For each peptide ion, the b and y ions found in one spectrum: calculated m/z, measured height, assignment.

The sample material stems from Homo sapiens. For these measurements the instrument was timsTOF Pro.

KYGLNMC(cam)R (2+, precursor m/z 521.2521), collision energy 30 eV
m/z 913.402, Int. 1.00 y7
m/z 750.339, Int. 0.83 y6
m/z 693.317, Int. 0.54 y5
m/z 580.233, Int. 0.52 y4
m/z 466.190, Int. 0.32 y3
m/z 576.314, Int. 0.21 b5
m/z 707.354, Int. 0.21 b6
m/z 462.271, Int. 0.12 b4

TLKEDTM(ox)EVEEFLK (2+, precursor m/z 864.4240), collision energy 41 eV
m/z 587.304, Int. 1.00 b5
m/z 893.461, Int. 0.90 y7
m/z 1256.572, Int. 0.60 y10
m/z 688.351, Int. 0.58 b6
m/z 343.234, Int. 0.43 b3
m/z 1385.614, Int. 0.41 y11
m/z 472.277, Int. 0.41 b4
m/z 1063.498, Int. 0.41 b9
m/z 407.265, Int. 0.39 y3
m/z 665.350, Int. 0.39 y5
m/z 1192.540, Int. 0.38 b10
m/z 1141.545, Int. 0.36 y9
m/z 536.308, Int. 0.33 y4
m/z 764.419, Int. 0.32 y6
m/z 1321.583, Int. 0.31 b11
m/z 1040.497, Int. 0.23 y8
m/z 964.429, Int. 0.20 b8

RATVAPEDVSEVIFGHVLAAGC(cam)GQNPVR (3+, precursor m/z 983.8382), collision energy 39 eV
m/z 961.013, Int. 1.00 b18++
m/z 904.471, Int. 0.98 b17++
m/z 684.362, Int. 0.87 b13++
m/z 499.299, Int. 0.74 b5
m/z 571.790, Int. 0.73 y11++
m/z 962.497, Int. 0.66 y18++
m/z 689.854, Int. 0.62 y13++
m/z 1055.547, Int. 0.60 y20++
m/z 1241.642, Int. 0.57 y12
m/z 670.363, Int. 0.51 y6
m/z 718.365, Int. 0.48 y14++
m/z 613.342, Int. 0.46 y5
m/z 854.936, Int. 0.46 b16++
m/z 840.421, Int. 0.43 b8
m/z 621.325, Int. 0.41 y12++
m/z 1032.050, Int. 0.39 b20++
m/z 848.441, Int. 0.37 y16++
m/z 958.452, Int. 0.34 y9
m/z 1029.489, Int. 0.34 y10
m/z 578.286, Int. 0.27 b11++
m/z 1155.564, Int. 0.26 b11
m/z 887.415, Int. 0.25 y8
m/z 1142.573, Int. 0.21 y11
m/z 830.394, Int. 0.10 y7

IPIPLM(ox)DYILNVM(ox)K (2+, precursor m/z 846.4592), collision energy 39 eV
m/z 294.148, Int. 1.00 y2
m/z 507.260, Int. 0.43 y4
m/z 1368.690, Int. 0.42 y11
m/z 421.281, Int. 0.41 b4
m/z 733.428, Int. 0.40 y6
m/z 1299.702, Int. 0.35 b11
m/z 324.228, Int. 0.34 b3
m/z 393.217, Int. 0.34 y3
m/z 1072.575, Int. 0.30 b9
m/z 211.144, Int. 0.28 b2
m/z 620.344, Int. 0.27 y5
m/z 1185.659, Int. 0.26 b10
m/z 1545.806, Int. 0.26 b13
m/z 681.400, Int. 0.20 b6
m/z 1158.553, Int. 0.16 y9
m/z 896.491, Int. 0.16 y7
m/z 959.491, Int. 0.16 b8
m/z 1011.518, Int. 0.12 y8

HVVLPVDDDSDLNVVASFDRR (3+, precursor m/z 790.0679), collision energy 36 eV
m/z 960.458, Int. 1.00 y17++
m/z 449.287, Int. 0.82 b4
m/z 1066.535, Int. 0.79 y19++
m/z 475.264, Int. 0.75 y8++
m/z 331.220, Int. 0.62 y2
m/z 680.347, Int. 0.55 y5
m/z 237.135, Int. 0.52 b2
m/z 747.371, Int. 0.48 y13++
m/z 336.203, Int. 0.47 b3
m/z 809.410, Int. 0.45 b15++
m/z 588.828, Int. 0.41 y10++
m/z 961.978, Int. 0.41 b18++
m/z 689.857, Int. 0.41 y12++
m/z 1017.000, Int. 0.39 y18++
m/z 1019.492, Int. 0.37 b19++
m/z 990.489, Int. 0.35 b9
m/z 645.408, Int. 0.34 b6
m/z 804.884, Int. 0.34 y14++
m/z 446.247, Int. 0.30 y3
m/z 875.462, Int. 0.28 b8
m/z 532.286, Int. 0.27 y9++
m/z 539.264, Int. 0.26 b10++
m/z 850.453, Int. 0.24 y7
m/z 760.435, Int. 0.19 b7
m/z 710.341, Int. 0.16 b13++
m/z 1116.069, Int. 0.16 y20++
m/z 911.932, Int. 0.13 y16++
m/z 1176.648, Int. 0.08 y10
m/z 862.398, Int. 0.07 y15++
m/z 1378.707, Int. 0.06 y12

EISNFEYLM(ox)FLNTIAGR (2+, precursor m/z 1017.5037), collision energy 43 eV
m/z 517.309, Int. 1.00 y5
m/z 303.178, Int. 0.92 y3
m/z 744.436, Int. 0.60 y7
m/z 416.262, Int. 0.56 y4
m/z 631.352, Int. 0.47 y6
m/z 591.277, Int. 0.42 b5
m/z 1443.730, Int. 0.42 y12
m/z 232.140, Int. 0.40 y2
m/z 720.320, Int. 0.40 b6
m/z 1038.540, Int. 0.37 y9
m/z 444.209, Int. 0.36 b4
m/z 891.505, Int. 0.31 y8
m/z 996.467, Int. 0.29 b8
m/z 1290.571, Int. 0.25 b10
m/z 330.166, Int. 0.23 b3
m/z 883.383, Int. 0.23 b7
m/z 1151.624, Int. 0.19 y10
m/z 1314.688, Int. 0.19 y11
m/z 1517.698, Int. 0.15 b12
m/z 1143.503, Int. 0.07 b9

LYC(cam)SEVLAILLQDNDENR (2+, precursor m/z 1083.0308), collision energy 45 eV
m/z 1116.528, Int. 1.00 y9
m/z 277.155, Int. 0.85 b2
m/z 1300.649, Int. 0.76 y11
m/z 1413.733, Int. 0.71 y12
m/z 1003.444, Int. 0.68 y8
m/z 1229.612, Int. 0.57 y10
m/z 1049.534, Int. 0.56 b9
m/z 865.412, Int. 0.55 b7
m/z 437.185, Int. 0.54 b3
m/z 752.328, Int. 0.53 b6
m/z 762.301, Int. 0.51 y6
m/z 647.274, Int. 0.43 y5
m/z 936.450, Int. 0.43 b8
m/z 1162.618, Int. 0.35 b10
m/z 524.217, Int. 0.29 b4
m/z 890.360, Int. 0.25 y7
m/z 1632.830, Int. 0.12 b14
m/z 653.260, Int. 0.09 b5

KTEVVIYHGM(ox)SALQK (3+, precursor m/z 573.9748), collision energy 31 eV
m/z 458.261, Int. 1.00 b4
m/z 587.800, Int. 0.81 b10++
m/z 670.413, Int. 0.69 b6
m/z 582.298, Int. 0.57 y10++
m/z 750.381, Int. 0.53 y7
m/z 796.411, Int. 0.52 y14++
m/z 444.224, Int. 0.50 y8++
m/z 230.150, Int. 0.49 b2
m/z 681.366, Int. 0.47 y12++
m/z 666.834, Int. 0.45 b12++
m/z 275.171, Int. 0.43 y2
m/z 525.755, Int. 0.38 y9++
m/z 485.771, Int. 0.34 b8++
m/z 546.325, Int. 0.34 y5
m/z 887.440, Int. 0.33 y8
m/z 833.477, Int. 0.32 b7
m/z 514.282, Int. 0.30 b9++
m/z 459.293, Int. 0.28 y4
m/z 557.329, Int. 0.28 b5
m/z 787.406, Int. 0.27 b14++
m/z 1027.557, Int. 0.27 b9
m/z 359.193, Int. 0.21 b3
m/z 631.832, Int. 0.18 y11++
m/z 1050.504, Int. 0.14 y9
m/z 693.360, Int. 0.13 y6
m/z 631.316, Int. 0.06 b11++
m/z 1163.588, Int. 0.06 y10

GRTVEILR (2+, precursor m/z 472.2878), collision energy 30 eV
m/z 543.289, Int. 1.00 b5
m/z 656.373, Int. 0.50 b6
m/z 730.446, Int. 0.49 y6
m/z 288.203, Int. 0.32 y2
m/z 401.287, Int. 0.28 y3
m/z 769.457, Int. 0.17 b7
m/z 530.330, Int. 0.14 y4
m/z 414.246, Int. 0.09 b4
m/z 629.398, Int. 0.09 y5

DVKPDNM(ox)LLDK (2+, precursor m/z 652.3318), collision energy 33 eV
m/z 961.466, Int. 1.00 y8
m/z 262.140, Int. 0.70 y2
m/z 555.277, Int. 0.44 b5
m/z 864.413, Int. 0.41 y7
m/z 749.386, Int. 0.34 y6
m/z 1042.524, Int. 0.30 b9
m/z 440.250, Int. 0.29 b4
m/z 816.356, Int. 0.26 b7
m/z 929.440, Int. 0.20 b8
m/z 1089.561, Int. 0.20 y9
m/z 488.308, Int. 0.19 y4
m/z 635.343, Int. 0.19 y5
m/z 375.224, Int. 0.17 y3
m/z 1157.551, Int. 0.15 b10
m/z 669.320, Int. 0.07 b6

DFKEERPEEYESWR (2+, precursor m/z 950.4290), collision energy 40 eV
m/z 448.230, Int. 1.00 y3
m/z 649.283, Int. 0.89 b5
m/z 902.437, Int. 0.82 b7
m/z 869.379, Int. 0.68 y6
m/z 805.384, Int. 0.65 b6
m/z 577.273, Int. 0.58 y4
m/z 1095.474, Int. 0.51 y8
m/z 740.336, Int. 0.32 y5
m/z 1160.522, Int. 0.14 b9

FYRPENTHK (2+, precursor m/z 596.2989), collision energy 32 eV
m/z 908.426, Int. 1.00 b7
m/z 725.358, Int. 0.92 y6
m/z 467.240, Int. 0.77 b3
m/z 807.378, Int. 0.76 b6
m/z 693.336, Int. 0.57 b5
m/z 1045.485, Int. 0.40 b8
m/z 284.172, Int. 0.28 y2
m/z 881.459, Int. 0.21 y7
m/z 311.139, Int. 0.17 b2
m/z 628.305, Int. 0.17 y5
m/z 564.293, Int. 0.16 b4
m/z 385.219, Int. 0.15 y3
m/z 499.262, Int. 0.04 y4
m/z 1044.522, Int. 0.03 y8